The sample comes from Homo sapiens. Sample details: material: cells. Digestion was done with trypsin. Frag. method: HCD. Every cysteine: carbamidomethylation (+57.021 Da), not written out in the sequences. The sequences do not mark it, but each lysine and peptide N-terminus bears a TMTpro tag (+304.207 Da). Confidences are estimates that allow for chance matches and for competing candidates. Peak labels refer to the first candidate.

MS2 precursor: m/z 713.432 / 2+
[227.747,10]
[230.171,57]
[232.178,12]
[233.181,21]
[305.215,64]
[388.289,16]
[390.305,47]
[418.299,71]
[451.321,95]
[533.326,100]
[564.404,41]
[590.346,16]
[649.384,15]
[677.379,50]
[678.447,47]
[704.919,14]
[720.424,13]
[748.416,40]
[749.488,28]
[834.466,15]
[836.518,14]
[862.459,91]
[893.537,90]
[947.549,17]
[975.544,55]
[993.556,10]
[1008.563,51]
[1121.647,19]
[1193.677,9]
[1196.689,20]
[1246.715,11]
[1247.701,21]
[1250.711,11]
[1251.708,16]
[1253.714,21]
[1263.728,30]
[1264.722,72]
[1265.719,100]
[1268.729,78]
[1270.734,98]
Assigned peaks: b2 (533.326) | y1 (451.321) | b6 (862.459) | y6 (893.537) | b1 (418.299) | cleaved tag (305.215) | b7 (975.544) | y7 (1008.563) | b4 (677.379) | a1 (390.305) | y3 (678.447) | y2 (564.404) | b5 (748.416) | y4 (749.488) | a7 (947.549) | b3 (590.346) | a6 (834.466) | a4 (649.384) | y5 (836.518) | precursor-NH3(2+) (704.919) | a5 (720.424)
Assignment: IDGSANLK
Certainty: 0.99
Other possibilities: none
PTMs: only the fixed ones; Molecular formula: C50[13C]14H110N12[15N]4O19; Theoretical neutral mass: 1424.8484 Da; Matched intensity: 60%; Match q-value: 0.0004; Species: Homo sapiens; Order not fixed by the main ion series: none